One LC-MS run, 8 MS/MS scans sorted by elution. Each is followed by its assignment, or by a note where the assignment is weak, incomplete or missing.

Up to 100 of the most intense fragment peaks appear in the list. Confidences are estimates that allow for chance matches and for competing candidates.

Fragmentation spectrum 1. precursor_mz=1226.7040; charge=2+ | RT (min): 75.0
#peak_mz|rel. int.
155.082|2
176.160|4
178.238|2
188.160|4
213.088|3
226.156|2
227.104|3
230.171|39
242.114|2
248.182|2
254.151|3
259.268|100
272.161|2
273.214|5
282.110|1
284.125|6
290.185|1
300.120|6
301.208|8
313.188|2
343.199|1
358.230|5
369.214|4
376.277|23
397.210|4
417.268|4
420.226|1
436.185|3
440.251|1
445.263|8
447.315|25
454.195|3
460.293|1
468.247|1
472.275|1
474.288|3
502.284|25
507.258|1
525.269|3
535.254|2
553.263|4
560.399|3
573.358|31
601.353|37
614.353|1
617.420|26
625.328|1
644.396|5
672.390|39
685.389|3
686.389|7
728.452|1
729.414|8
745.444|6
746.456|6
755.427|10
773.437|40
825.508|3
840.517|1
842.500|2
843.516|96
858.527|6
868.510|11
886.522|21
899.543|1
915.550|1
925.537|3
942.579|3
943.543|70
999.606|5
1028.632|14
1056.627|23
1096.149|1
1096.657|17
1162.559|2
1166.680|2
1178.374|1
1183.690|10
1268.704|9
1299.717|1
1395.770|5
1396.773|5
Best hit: [TMT6plex]-AGSGVATLGLPDSPGVPEGIAK[TMT6plex] selected as M+1
Confidence in the match: high, 99%
Explained peaks: 155.082 (internal PG), 213.088 (internal PD), 227.104 (internal PE), 230.171 (whole tag), 242.114 (internal SPG), 254.151 (internal PGV), 272.161 (internal VAT), 273.214 (a1), 282.110 (internal PDS-H2O), 284.125 (internal PEG), 300.120 (internal PDS), 301.208 (b1), 343.199 (internal ATLG), 358.230 (b2), 376.277 (y1), 397.210 (internal PEGI), 417.268 (a3), 445.263 (b3), 447.315 (y2), 454.195 (internal PDSPG), 468.247 (internal PEGIA), 474.288 (a4), 502.284 (b4), 553.263 (internal PDSPGV), 560.399 (y3), 573.358 (a5), 601.353 (b5), 617.420 (y4), 644.396 (a6), 672.390 (b6), 728.452 (y5-H2O), 745.444 (a7), 746.456 (y5), 755.427 (b7-H2O), 773.437 (b7), 825.508 (y6-H2O), 843.516 (y6), 858.527 (a8), 868.510 (b8-H2O), 886.522 (b8), 915.550 (a9), 925.537 (b9-H2O), 942.579 (y7), 943.543 (b9), 999.606 (y8), 1028.632 (a10), 1056.627 (b10), 1096.657 (y9), 1183.690 (y10), 1268.704 (b12), 1395.770 (y12), 1396.773 (y12 isotope)

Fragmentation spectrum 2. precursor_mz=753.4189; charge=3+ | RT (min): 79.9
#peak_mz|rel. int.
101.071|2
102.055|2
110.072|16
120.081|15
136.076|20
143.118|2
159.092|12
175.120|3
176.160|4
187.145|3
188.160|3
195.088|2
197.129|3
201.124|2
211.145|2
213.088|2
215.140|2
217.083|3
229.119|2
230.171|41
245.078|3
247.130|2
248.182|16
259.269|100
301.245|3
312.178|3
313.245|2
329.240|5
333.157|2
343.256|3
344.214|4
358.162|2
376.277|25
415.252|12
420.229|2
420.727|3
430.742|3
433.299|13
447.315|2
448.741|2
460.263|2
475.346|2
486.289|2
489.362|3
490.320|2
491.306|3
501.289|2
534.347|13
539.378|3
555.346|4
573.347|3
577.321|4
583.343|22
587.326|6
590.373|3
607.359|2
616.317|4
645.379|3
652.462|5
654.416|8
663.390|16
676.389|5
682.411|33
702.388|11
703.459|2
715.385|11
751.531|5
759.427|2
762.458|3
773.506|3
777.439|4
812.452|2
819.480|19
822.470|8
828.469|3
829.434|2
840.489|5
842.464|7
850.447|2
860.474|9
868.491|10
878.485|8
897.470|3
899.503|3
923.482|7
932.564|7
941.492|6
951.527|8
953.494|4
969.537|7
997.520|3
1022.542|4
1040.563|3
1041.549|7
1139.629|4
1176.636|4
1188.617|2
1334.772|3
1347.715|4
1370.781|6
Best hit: [TMT6plex]-NAPAVWTLN[Deamidated]EIGVETGK[TMT6plex]
Confidence in the match: fairly high, 90%
Explained peaks: 102.055 (Imm-E), 159.092 (Imm-W), 230.171 (whole tag), 344.214 (b1), 358.162 (internal LN[Deamidated]E), 376.277 (y1), 415.252 (b2), 433.299 (y2), 534.347 (y3), 555.346 (a4), 583.343 (b4), 645.379 (y4-H2O), 654.416 (a5), 663.390 (y4), 682.411 (b5), 762.458 (y5), 819.480 (y6), 868.491 (b6), 932.564 (y7), 951.527 (b7-H2O), 969.537 (b7), 1176.636 (y9)

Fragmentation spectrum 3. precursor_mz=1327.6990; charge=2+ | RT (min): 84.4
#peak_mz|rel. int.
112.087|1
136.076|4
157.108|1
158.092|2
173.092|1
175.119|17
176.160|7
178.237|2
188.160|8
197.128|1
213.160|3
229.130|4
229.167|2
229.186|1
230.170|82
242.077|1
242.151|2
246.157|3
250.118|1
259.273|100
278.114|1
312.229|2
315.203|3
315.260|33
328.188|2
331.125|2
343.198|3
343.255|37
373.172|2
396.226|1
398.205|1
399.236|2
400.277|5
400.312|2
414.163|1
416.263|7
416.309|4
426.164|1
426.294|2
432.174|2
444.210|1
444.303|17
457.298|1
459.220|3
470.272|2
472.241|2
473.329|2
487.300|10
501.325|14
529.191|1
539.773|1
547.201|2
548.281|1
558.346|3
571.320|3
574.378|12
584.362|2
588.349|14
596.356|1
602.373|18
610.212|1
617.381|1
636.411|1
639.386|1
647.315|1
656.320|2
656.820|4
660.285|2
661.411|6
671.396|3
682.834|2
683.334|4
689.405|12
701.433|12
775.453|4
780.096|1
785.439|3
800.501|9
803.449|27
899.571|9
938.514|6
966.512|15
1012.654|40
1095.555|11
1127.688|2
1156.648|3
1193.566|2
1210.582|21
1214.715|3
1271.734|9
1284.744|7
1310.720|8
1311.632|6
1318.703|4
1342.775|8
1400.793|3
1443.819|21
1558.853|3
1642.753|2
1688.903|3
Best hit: [TMT6plex]-ITGTSNYEDTAGSDIVVITAGIAR selected as M+1
Confidence in the match: high, 99%
Explained peaks: 112.087 (Imm-R-NH3), 136.076 (Imm-Y), 157.108 (y1-H2O), 158.092 (y1-NH3), 173.092 (internal TA), 175.119 (y1), 213.160 (internal IV), 229.130 (y2-NH3), 230.170 (whole tag), 242.151 (internal AGI), 246.157 (y2), 250.118 (internal NY-CO), 278.114 (internal NY), 312.229 (internal IVV), 315.260 (a1), 328.188 (internal DIV), 331.125 (internal AGSD), 343.198 (internal ITAG), 343.255 (b1), 373.172 (internal GSDI), 399.236 (y4-NH3), 416.263 (y4), 416.309 (a2), 426.294 (b2-H2O), 444.303 (b2), 470.272 (y5-NH3), 473.329 (a3), 487.300 (y5), 501.325 (b3), 571.320 (y6-NH3), 574.378 (a4), 584.362 (b4-H2O), 588.349 (y6), 602.373 (b4), 661.411 (a5), 671.396 (b5-H2O), 689.405 (b5), 701.433 (y7), 775.453 (a6), 785.439 (b6-H2O), 800.501 (y8), 803.449 (b6), 899.571 (y9), 938.514 (a7), 966.512 (b7), 1012.654 (y10), 1095.555 (b8), 1127.688 (y11), 1193.566 (b9-NH3), 1210.582 (b9), 1214.715 (y12), 1271.734 (y13), 1311.632 (b10), 1342.775 (y14), 1443.819 (y15), 1558.853 (y16)

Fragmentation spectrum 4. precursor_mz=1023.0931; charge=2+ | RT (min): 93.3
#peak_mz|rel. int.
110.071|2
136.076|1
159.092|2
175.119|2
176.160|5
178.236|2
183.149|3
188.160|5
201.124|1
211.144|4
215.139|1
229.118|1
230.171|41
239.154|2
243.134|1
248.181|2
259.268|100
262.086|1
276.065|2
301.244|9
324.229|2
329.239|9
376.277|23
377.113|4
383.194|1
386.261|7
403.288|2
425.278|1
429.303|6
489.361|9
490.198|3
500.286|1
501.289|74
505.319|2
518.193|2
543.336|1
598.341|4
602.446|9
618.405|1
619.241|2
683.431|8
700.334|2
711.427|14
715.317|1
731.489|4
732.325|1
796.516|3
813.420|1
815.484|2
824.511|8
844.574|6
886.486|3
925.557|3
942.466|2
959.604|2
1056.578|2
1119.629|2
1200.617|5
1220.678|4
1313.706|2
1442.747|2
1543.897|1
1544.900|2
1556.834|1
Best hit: [TMT6plex]-VGDPLITC[Carbamidomethyl]DLELIK[TMT6plex] selected as M+1
Confidence in the match: high, 99%
Explained peaks: 183.149 (internal PL-CO), 201.124 (internal DL-CO), 211.144 (internal PL), 215.139 (internal IT), 229.118 (internal DL), 230.171 (whole tag), 243.134 (internal LE), 262.086 (internal TC[Carbamidomethyl]), 276.065 (internal C[Carbamidomethyl]D), 301.244 (a1), 324.229 (internal PLI), 329.239 (b1), 376.277 (y1), 377.113 (internal TC[Carbamidomethyl]D), 383.194 (internal GDPL), 386.261 (b2), 425.278 (internal PLIT), 489.361 (y2), 490.198 (internal ITC[Carbamidomethyl]D), 501.289 (b3), 518.193 (internal C[Carbamidomethyl]DLE), 598.341 (b4), 602.446 (y3), 683.431 (a5), 700.334 (internal PLITC[Carbamidomethyl]D), 711.427 (b5), 731.489 (y4), 796.516 (a6), 824.511 (b6), 844.574 (y5), 925.557 (b7), 959.604 (y6), 1119.629 (y7), 1200.617 (b9), 1220.678 (y8), 1313.706 (b10), 1442.747 (b11), 1543.897 (y11), 1544.900 (y11 isotope)

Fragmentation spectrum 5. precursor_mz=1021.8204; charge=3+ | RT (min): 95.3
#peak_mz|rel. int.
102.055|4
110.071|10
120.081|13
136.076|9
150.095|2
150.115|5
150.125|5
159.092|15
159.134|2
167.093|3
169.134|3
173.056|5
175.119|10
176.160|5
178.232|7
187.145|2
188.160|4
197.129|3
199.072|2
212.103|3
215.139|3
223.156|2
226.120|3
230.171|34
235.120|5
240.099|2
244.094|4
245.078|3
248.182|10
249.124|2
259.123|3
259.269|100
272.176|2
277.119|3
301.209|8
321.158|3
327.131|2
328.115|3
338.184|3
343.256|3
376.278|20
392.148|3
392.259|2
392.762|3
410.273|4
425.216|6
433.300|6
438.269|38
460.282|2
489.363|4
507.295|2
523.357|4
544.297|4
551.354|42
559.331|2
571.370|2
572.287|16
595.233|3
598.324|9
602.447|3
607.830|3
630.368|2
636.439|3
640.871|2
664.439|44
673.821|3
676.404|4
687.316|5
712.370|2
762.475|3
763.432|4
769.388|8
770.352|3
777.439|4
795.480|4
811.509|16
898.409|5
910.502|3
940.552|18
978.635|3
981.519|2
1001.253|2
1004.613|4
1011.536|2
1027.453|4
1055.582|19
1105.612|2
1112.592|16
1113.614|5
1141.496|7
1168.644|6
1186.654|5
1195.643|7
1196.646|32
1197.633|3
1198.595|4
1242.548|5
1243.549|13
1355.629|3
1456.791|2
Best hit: [TMT6plex]-AHILFEDGTIEWLTN[Deamidated]EQM[Oxidation]DFSYR selected as M+2
Confidence in the match: low, 60%
Competing matches: [TMT6plex]-AHILFEDGTIEWLTNEQ[Deamidated]M[Oxidation]DFSYR selected as M+2 (very low, 20%); [TMT6plex]-AHILFEDGTIEWLTNEQM[Oxidation]DFSYR selected as M+3 (very low, 10%)
Explained peaks (best match): 102.055 (Imm-E), 110.071 (Imm-H), 120.081 (Imm-F), 136.076 (Imm-Y), 159.092 (Imm-W), 173.056 (internal DG), 175.119 (y1), 187.145 (internal TI-CO), 197.129 (internal TI-H2O), 215.139 (internal TI), 230.171 (whole tag), 245.078 (internal ED), 249.124 (internal FE-CO), 277.119 (internal FE), 301.209 (b1), 321.158 (y2-NH3), 338.184 (y2), 392.148 (internal FED), 410.273 (a2), 425.216 (y3), 438.269 (b2), 523.357 (a3), 551.354 (b3), 572.287 (y4), 595.233 (y9-NH3++), 598.324 (b9-H2O++), 636.439 (a4), 664.439 (b4), 687.316 (y5), 770.352 (y6-CH4SO), 811.509 (b5), 898.409 (y7-CH4SO), 940.552 (b6), 1027.453 (y8-CH4SO), 1055.582 (b7), 1112.592 (b8), 1195.643 (b9-H2O), 1196.646 (b9-H2O isotope)

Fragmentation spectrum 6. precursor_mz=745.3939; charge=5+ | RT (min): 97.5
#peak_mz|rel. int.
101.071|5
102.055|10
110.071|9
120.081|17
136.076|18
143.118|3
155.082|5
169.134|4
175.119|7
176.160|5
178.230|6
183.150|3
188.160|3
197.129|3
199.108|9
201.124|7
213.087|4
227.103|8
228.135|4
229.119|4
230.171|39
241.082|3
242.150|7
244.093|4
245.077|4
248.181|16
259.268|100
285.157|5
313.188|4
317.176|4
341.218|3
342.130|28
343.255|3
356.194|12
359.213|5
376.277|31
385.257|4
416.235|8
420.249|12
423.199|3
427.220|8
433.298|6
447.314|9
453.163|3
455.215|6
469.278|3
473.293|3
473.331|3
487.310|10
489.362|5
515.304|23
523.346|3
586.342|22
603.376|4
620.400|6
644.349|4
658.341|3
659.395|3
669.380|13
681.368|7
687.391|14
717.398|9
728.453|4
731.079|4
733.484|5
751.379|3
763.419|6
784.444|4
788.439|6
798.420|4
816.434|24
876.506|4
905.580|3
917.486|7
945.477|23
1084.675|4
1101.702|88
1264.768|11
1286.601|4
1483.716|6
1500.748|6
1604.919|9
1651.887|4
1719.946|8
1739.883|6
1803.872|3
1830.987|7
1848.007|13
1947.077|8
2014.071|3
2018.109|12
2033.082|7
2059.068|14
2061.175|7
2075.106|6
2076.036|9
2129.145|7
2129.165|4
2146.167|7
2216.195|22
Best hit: [TMT6plex]-EGVATEEPEDIIQAVQDAM[Oxidation]WYPVYK[TMT6plex]PIR selected as M+1
Confidence in the match: medium, 80%
Competing matches: [TMT6plex]-EGVATEEPEDIIQAVQDAMW[Oxidation]YPVYK[TMT6plex]PIR selected as M+1 (very low, 10%)
Explained peaks (best match): 101.071 (Imm-Q), 102.055 (Imm-E), 136.076 (Imm-Y), 175.119 (y1), 228.135 (internal GVA), 230.171 (whole tag), 313.188 (internal IQA), 342.130 (internal PED), 359.213 (b1), 385.257 (y3), 416.235 (b2), 455.215 (internal PEDI), 487.310 (a3), 515.304 (b3), 586.342 (b4), 620.400 (internal VYK[TMT6plex]), 659.395 (a5), 669.380 (b5-H2O), 687.391 (b5), 788.439 (a6), 798.420 (b6-H2O), 816.434 (b6), 905.580 (y5), 917.486 (a7), 945.477 (b7), 1084.675 (y7-NH3), 1101.702 (y7), 1264.768 (y8), 1286.601 (b10), 1604.919 (y11-CH4SO), 1651.887 (y11-NH3), 1719.946 (y12-CH4SO), 1848.007 (y13-CH4SO), 1947.077 (y14-CH4SO), 2018.109 (y15-CH4SO), 2146.167 (y16-CH4SO)

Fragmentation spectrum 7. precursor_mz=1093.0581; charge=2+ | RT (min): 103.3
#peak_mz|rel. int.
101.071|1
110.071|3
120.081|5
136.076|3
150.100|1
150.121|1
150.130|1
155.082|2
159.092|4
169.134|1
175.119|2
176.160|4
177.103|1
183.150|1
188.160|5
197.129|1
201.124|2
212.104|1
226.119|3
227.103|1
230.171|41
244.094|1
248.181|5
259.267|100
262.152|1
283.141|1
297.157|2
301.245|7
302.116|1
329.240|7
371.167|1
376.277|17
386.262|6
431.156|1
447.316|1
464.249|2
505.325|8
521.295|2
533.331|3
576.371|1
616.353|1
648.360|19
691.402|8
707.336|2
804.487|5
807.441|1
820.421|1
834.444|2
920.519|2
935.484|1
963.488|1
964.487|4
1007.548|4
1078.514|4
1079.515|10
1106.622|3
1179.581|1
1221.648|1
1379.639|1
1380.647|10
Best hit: [TMT6plex]-VGFDWEDVSDIWEK[TMT6plex] selected as M+2
Confidence in the match: high, 99%
Explained peaks: 120.081 (Imm-F), 159.092 (Imm-W), 230.171 (whole tag), 301.245 (a1), 329.240 (b1), 376.277 (y1), 386.262 (b2), 431.156 (internal DWE), 505.325 (y2), 533.331 (b3), 648.360 (b4), 691.402 (y3), 804.487 (y4), 834.444 (b5), 935.484 (a6), 963.488 (b6), 964.487 (b6 isotope), 1078.514 (b7), 1079.515 (b7 isotope), 1379.639 (b10), 1380.647 (b10 isotope)

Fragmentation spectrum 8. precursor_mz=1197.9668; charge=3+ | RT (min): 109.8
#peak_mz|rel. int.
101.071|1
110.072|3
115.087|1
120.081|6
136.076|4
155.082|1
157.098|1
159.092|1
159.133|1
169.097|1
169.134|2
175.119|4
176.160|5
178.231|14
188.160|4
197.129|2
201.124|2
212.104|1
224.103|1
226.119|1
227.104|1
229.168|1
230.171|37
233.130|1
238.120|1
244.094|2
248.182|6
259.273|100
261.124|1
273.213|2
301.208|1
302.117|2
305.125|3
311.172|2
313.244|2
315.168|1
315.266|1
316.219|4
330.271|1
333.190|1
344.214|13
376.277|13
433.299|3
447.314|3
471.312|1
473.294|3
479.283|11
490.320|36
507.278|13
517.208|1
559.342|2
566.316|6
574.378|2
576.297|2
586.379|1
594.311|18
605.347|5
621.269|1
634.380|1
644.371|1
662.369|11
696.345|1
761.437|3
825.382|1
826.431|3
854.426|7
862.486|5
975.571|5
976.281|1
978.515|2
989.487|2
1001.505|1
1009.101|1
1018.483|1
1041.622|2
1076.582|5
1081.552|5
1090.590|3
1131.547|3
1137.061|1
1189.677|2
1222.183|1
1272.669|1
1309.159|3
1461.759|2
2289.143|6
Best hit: [TMT6plex]-NYSPYYNTIDDLK[TMT6plex]DQIVDLTVGN[Deamidated]NK[TMT6plex] selected as M+1
Confidence in the match: medium, 75%
Competing matches: [TMT6plex]-NYSPYYN[Deamidated]TIDDLK[TMT6plex]DQIVDLTVGN[Deamidated]NK[TMT6plex] (very low, 10%)
Explained peaks (best match): 101.071 (Imm-Q), 136.076 (Imm-Y), 230.171 (whole tag), 316.219 (a1), 344.214 (b1), 376.277 (y1), 473.294 (y2-NH3), 479.283 (a2), 490.320 (y2), 507.278 (b2), 566.316 (a3), 576.297 (b3-H2O), 586.379 (internal DLK[TMT6plex]), 594.311 (b3), 605.347 (y3), 662.369 (y4), 761.437 (y5), 826.431 (a5), 854.426 (b5), 862.486 (y6), 975.571 (y7), 1090.590 (y8), 1189.677 (y9), 1222.183 (y18-NH3++), 2289.143 (b15)

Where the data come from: organism=Bacillus subtilis PY79. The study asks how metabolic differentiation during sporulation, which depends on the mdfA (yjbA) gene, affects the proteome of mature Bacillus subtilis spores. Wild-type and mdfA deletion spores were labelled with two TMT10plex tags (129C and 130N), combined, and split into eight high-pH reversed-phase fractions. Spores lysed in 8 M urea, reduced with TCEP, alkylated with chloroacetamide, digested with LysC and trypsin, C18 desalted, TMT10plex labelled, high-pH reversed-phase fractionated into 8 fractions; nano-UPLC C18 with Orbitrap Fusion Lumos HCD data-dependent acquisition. Sample conditions: strain: PY79; material: mature spores; extract: high pH reversed-phase peptide fraction; fraction: 4. Digest: trypsin.